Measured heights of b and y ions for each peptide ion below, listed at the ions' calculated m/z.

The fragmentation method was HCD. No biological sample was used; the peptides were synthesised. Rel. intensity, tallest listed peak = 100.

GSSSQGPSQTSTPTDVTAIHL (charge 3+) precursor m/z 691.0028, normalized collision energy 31
132.102 3 y1
145.061 16 b2
232.093 6 b3
269.161 96 y2
319.125 9 b4
327.203 4 y6 2+
382.245 22 y3
447.183 22 b5
453.282 13 y4
483.766 68 y9 2+
504.205 7 b6
534.290 16 y10 2+
554.330 30 y5
653.398 19 y6
768.425 21 y7
812.912 5 y16 2+
816.348 7 b9
869.473 34 y8
917.396 2 b10
920.458 1 y18 2+
966.525 100 y9
970.453 3 b20 2+
1004.428 2 b11
1067.573 16 y10
1105.476 10 b12
1154.605 11 y11
1255.653 2 y12
1303.576 1 b14
1383.711 1 y13

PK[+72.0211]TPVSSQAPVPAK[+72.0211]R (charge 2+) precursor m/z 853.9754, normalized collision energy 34
175.119 18 y1
298.176 82 b2
399.224 66 b3
543.325 30 y4
595.345 5 b5
654.867 5 y12 2+
682.377 11 b6
739.446 35 y6
810.483 17 y7
938.542 6 y8
1025.574 14 y9
1112.606 38 y10
1211.674 4 y11
1308.727 100 y12
1409.775 37 y13

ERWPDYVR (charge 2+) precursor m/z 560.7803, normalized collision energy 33
175.119 100 y1
274.187 6 y2
286.151 34 b2
424.190 4 b6 2+
437.251 97 y3
472.230 9 b3
496.259 69 y7 2+
552.278 42 y4
569.283 10 b4
649.330 72 y5
684.310 99 b5
835.410 53 y6
847.373 33 b6
946.442 17 b7

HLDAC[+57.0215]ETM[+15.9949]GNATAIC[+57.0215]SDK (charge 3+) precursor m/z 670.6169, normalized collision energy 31
147.113 88 y1
251.150 92 b2
349.172 100 y3
366.177 64 b3
397.689 3 y7 2+
437.214 80 b4
516.200 29 b9 2+
693.324 75 y6
726.288 7 b6
932.369 9 b17 2+
979.451 4 y9
1031.392 38 b9
1284.556 10 y12
1413.599 6 y13

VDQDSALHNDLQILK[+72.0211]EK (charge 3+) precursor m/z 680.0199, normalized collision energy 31
147.113 100 y1
215.103 22 b2
276.155 6 y2
343.161 9 b3
351.723 1 y5 2+
458.188 4 b4
476.271 20 y3
548.239 1 b10 2+
586.830 54 y9 2+
589.356 28 y4
604.781 1 b11 2+
655.359 15 y10 2+
702.440 8 y5
711.901 6 y11 2+
725.352 8 b13 2+
729.341 1 b7
747.420 8 y12 2+
790.936 7 y13 2+
830.498 5 y6
848.449 9 y14 2+
881.952 3 b15 2+
912.479 7 y15 2+
969.992 13 y16 2+
980.443 1 b9
1095.470 1 b10
1172.652 58 y9
1208.554 4 b11
1309.711 7 y10
1422.795 1 y11
1580.864 1 y13

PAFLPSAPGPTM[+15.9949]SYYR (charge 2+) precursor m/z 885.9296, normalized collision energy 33
169.097 56 b2
175.119 5 y1
316.166 100 b3
338.182 2 y2
429.250 12 b4
501.246 1 y3
526.302 1 b5
544.247 11 y9 2+
579.766 2 y10 2+
588.278 2 y4
613.334 1 b6
671.808 3 y12 2+
684.372 2 b7
735.313 1 y5
933.413 2 y7
990.435 3 y8
1087.488 28 y9
1158.525 3 y10
1183.582 1 b12
1245.557 5 y11
1342.610 46 y12
1455.694 2 y13
1602.762 1 y14

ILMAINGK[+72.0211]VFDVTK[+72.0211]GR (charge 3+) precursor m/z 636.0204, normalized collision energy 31
175.119 58 y1
216.632 3 y3 2+
227.175 66 b2
232.140 49 y2
267.156 6 y4 2+
316.690 7 y5 2+
358.216 23 b3
374.203 3 y6 2+
429.253 31 b4
432.257 13 y3
447.738 7 y7 2+
533.304 88 y4
542.337 23 b5
632.373 52 y5
656.380 2 b6
682.862 8 y11 2+
687.378 3 b12 2+
713.401 16 b7
747.400 80 y6
840.443 27 y14 2+
894.468 100 y7
913.518 13 b8
993.536 48 y8
1250.674 3 y10
1364.717 1 y11
1373.750 2 b12

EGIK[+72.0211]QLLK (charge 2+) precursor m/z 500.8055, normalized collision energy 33
147.113 66 y1
187.071 12 b2
260.197 48 y2
300.155 1 b3
351.231 10 y5 2+
373.281 29 y3
407.773 11 y6 2+
501.340 44 y4
628.330 3 b5
701.456 100 y5
741.414 2 b6
814.540 12 y6
871.561 11 y7

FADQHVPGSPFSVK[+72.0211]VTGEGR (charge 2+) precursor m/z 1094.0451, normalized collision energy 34
175.119 4 y1
219.113 2 b2
232.140 4 y2
334.140 3 b3
361.183 1 y3
418.204 3 y4
462.198 4 b4
519.252 3 y5
599.257 39 b5
618.321 2 y6
698.326 27 b6
818.437 3 y7
917.505 2 y8
1004.537 2 y9
1151.605 1 y10
1248.658 10 y11
1335.690 2 y12
1392.712 3 y13
1489.765 100 y14
1588.833 8 y15
1725.892 1 y16

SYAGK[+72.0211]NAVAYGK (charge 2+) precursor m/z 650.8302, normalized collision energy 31
147.113 21 y1
204.134 52 y2
251.103 100 b2
322.140 15 b3
367.198 37 y3
379.161 4 b4
438.235 51 y4
461.753 1 y8 2+
490.264 1 y9 2+
537.303 44 y5
579.277 5 b5
608.340 27 y6
693.320 2 b6
722.383 50 y7
764.357 3 b7
863.426 1 b8
922.499 10 y8
934.463 1 b9
979.521 38 y9
1050.558 44 y10
1154.548 3 b11
1213.621 1 y11

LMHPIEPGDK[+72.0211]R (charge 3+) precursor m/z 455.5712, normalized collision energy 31
175.119 70 y1
245.132 7 b2
245.635 3 y3 2+
274.145 13 y4 2+
296.667 1 b5 2+
322.672 82 y5 2+
361.189 15 b6 2+
375.235 78 y2
382.191 58 b3
479.243 9 b4
490.262 17 y3
492.261 3 y8 2+
547.283 54 y4
592.328 28 b5
626.311 3 y10 2+
644.336 100 y5
721.370 25 b6
773.379 2 y6
886.463 1 y7
983.516 8 y8

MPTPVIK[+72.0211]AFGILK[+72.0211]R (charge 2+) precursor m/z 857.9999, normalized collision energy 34
175.119 24 y1
229.101 16 b2
330.148 58 b3
375.235 5 y2
427.201 2 b4
488.319 12 y3
526.269 7 b5
538.827 3 y8 2+
595.369 7 y9 2+
601.403 3 y4
639.353 5 b6
658.425 26 y5
693.429 17 y11 2+
743.953 2 y12 2+
805.493 40 y6
839.470 2 b7
876.530 78 y7
1076.646 85 y8
1189.730 71 y9
1288.799 20 y10
1385.851 100 y11
1486.899 26 y12
1583.952 6 y13

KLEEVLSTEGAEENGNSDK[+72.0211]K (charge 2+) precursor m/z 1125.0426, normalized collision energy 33
347.229 100 y2
371.229 37 b3
712.424 38 b6
720.352 45 y6
900.504 30 b8
1220.539 45 y11
1349.582 34 y12
1537.661 76 y14